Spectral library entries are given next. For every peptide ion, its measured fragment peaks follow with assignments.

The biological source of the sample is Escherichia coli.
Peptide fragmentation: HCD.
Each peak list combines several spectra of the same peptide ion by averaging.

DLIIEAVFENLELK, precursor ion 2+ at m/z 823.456
#1 120.081  54 "imm. F"
#2 129.102  21 "y1-H2O"
#3 130.086  12 "y1-NH3"
#4 136.075  26
#5 143.118  10 "AV-CO internal"
#6 147.113  24 "y1"
#7 157.134  7
#8 171.113  8 "AV internal"
#9 175.119  20
#10 183.113  9
#11 183.149  8
#12 185.129  12
#13 187.072  7
#14 187.144  10
#15 197.129  8
#16 199.180  21
#17 201.087  11 "EA internal"
#18 201.123  55 "a2"
#19 203.085  9
#20 215.139  16
#21 218.150  9
#22 219.150  17 "VF-CO internal"
#23 228.134  13 "NL internal"
#24 229.118  100 "b2"
#25 242.150  10
#26 244.093  12 "EN internal"
#27 246.090  11
#28 247.144  11 "VF internal"
#29 260.197  15 "y2"
#30 284.161  8
#31 300.155  12 "EAV internal"
#32 311.171  7
#33 314.170  11 "IEA internal"
#34 315.130  8
#35 316.168  9
#36 329.128  10
#37 331.234  8
#38 342.202  65 "b3"
#39 347.139  13
#40 371.229  9 "y3-H2O"
#41 389.238  8 "y3"
#42 391.161  7 "FEN internal"
#43 428.209  11
#44 455.285  8 "b4"
#45 494.298  11
#46 502.324  8 "y4"
#47 541.293  10
#48 542.284  11
#49 565.333  10
#50 569.374  9
#51 616.364  12 "y5"
#52 636.370  15
#53 655.364  9 "b6"
#54 745.407  11 "y6"
#55 749.456  15
#56 782.487  8
#57 892.480  31 "y7"
#58 932.433  10
#59 938.579  15
#60 991.542  19 "y8"
#61 1006.591  21
#62 1062.583  26 "y9"
#63 1191.624  27 "y10"
#64 1304.708  20 "y11"
Match confidence: 99%

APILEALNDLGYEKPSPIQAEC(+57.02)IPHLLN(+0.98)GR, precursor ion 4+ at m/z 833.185
#1 232.141  53 "y2"
#2 235.120  8 "PH internal"
#3 240.134  11
#4 243.134  12 "LE internal"
#5 282.181  30 "b3"
#6 324.228  11 "PIL internal"
#7 339.203  5 "PIQ internal"
#8 347.168  22 "y3"
#9 355.701  6 "y6 2+"
#10 367.272  9 "a4"
#11 383.192  6
#12 395.268  13 "b4"
#13 404.228  26 "y7 2+"
#14 414.198  6 "ALND internal"
#15 453.272  9 "PILE internal"
#16 460.252  16 "y4"
#17 514.289  13
#18 524.310  18 "b5"
#19 573.337  14 "y5"
#20 595.346  12 "b6"
#21 708.430  8 "b7"
#22 710.397  8 "y6"
#23 761.409  10
#24 803.409  25
#25 807.448  100 "y7"
#26 809.923  13 "y14 2+"
#27 815.430  6 "y29 4+"
#28 861.482  10
#29 874.447  13
#30 874.770  7 "y23 3+"
#31 901.966  27 "y16 2+"
#32 912.469  8 "y24 3+"
#33 920.529  10 "y8"
#34 925.438  30
#35 936.157  8
#36 936.480  13
#37 937.497  10 "b9"
#38 949.538  11
#39 966.012  9 "y17 2+"
#40 973.492  7
#41 979.171  8
#42 979.822  9
#43 1000.514  6
#44 1017.193  12
#45 1030.536  7 "y18 2+"
#46 1038.523  25
#47 1041.524  31
#48 1060.526  10
#49 1080.563  16 "y9"
#50 1092.569  10
#51 1135.631  22
#52 1140.576  20 "y20 2+"
#53 1151.607  18
#54 1156.578  12
#55 1197.120  8 "y21 2+"
#56 1200.595  6
#57 1209.607  12 "y10"
#58 1254.637  7 "y22 2+"
#59 1280.643  16 "y11"
#60 1311.658  10 "y23 2+"
#61 1335.753  11
#62 1408.704  8 "y12"
#63 1520.833  12
#64 1802.923  7 "y16"
Match confidence: 99%

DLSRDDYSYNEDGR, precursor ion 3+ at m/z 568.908
#1 119.049  6
#2 120.081  3
#3 129.102  11
#4 130.086  5
#5 136.063  5
#6 136.076  100 "imm. Y"
#7 141.102  2
#8 147.113  7
#9 158.092  5 "y1-NH3"
#10 175.119  10 "y1"
#11 183.113  3
#12 188.071  1
#13 201.124  35 "a2"
#14 215.114  3 "y2-NH3"
#15 216.098  2 "NE-CO internal"
#16 223.108  11
#17 226.082  2 "NE-H2O internal"
#18 229.118  5 "b2"
#19 232.141  46 "y2"
#20 233.092  2
#21 244.093  3 "NE internal"
#22 278.113  3 "YN internal"
#23 319.165  3
#24 330.141  2 "y3-NH3"
#25 347.167  15 "y3"
#26 419.190  6
#27 458.199  4 "y4-H2O"
#28 474.194  7 "SRDD internal"
#29 476.210  17 "y4"
#30 491.221  3
#31 573.226  13 "y5-NH3"
#32 587.279  5 "b5"
#33 590.253  46 "y5"
#34 601.222  6
#35 609.263  3
#36 684.295  3 "b6-H2O"
#37 702.305  37 "b6"
#38 706.279  3
#39 724.292  2
#40 730.290  6 "y12-NH3 2+"
#41 736.290  6 "y6-NH3"
#42 738.803  11 "y12 2+"
#43 753.316  19 "y6"
#44 823.323  4 "y7-NH3"
#45 837.374  3 "a7"
#46 840.348  10 "y7"
#47 865.368  16 "b7"
#48 924.406  8 "a8"
#49 934.389  21 "b8-H2O"
#50 952.401  22 "b8"
#51 1087.468  4 "a9"
#52 1115.463  3 "b9"
Match confidence: 99%